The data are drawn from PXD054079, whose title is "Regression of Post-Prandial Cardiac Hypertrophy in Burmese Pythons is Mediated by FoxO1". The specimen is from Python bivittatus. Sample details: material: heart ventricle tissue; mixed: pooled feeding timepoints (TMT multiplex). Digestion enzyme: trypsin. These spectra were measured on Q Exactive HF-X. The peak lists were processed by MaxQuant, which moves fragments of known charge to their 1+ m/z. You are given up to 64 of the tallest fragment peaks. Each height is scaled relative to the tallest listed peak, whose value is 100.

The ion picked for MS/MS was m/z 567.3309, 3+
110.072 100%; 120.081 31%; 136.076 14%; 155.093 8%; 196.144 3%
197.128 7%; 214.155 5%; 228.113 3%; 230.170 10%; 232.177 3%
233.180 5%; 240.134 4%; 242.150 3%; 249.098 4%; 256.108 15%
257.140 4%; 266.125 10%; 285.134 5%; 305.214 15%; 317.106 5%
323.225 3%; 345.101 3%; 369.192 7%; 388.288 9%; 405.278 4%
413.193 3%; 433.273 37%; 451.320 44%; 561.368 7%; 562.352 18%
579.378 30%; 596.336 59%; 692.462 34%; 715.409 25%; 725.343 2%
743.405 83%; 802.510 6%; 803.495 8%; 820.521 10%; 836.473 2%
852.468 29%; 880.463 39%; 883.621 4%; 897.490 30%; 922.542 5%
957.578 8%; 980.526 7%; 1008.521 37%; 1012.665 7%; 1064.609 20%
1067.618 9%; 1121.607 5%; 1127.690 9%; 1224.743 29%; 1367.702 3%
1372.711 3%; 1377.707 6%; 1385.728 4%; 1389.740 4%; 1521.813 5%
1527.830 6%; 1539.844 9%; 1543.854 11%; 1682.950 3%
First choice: [TMTpro]-QYFHQLQK[TMTpro]
Assignment confidence: almost certain, 99%
PTMs: a TMTpro tag on the N-terminus and a TMTpro tag on K8 | Explained intensity: 73% | Backbone bonds with an ion: 7 of 7 | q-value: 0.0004 | Source protein: Leucine-rich PPR motif-containing protein, mitochondrial (LRPPRC, A0A9F2NB06) | Position in protein: 604-611 | Species: Python bivittatus | Order taken from the database: none
Assigned peaks:
ion	m/z
imm H	110.072
b3	743.405
b2	596.336
y1	451.320
b4	880.463
b1	433.273
b5	1008.521
y3	692.462
imm F	120.081
y2	579.378
a4	852.468
a3	715.409
y2-NH3	562.352
tag ion	305.214
imm Y	136.076
internal-HQ	266.125
y4	820.521
y5	957.578
y4-NH3	803.495
y2-H2O	561.368
a5	980.526
y4-H2O	802.510
b6	1121.607
internal-QL-CO	214.155
internal-FH	285.134
internal-FH-CO	257.140
a1	405.278
internal-FHQ	413.193
internal-QL	242.150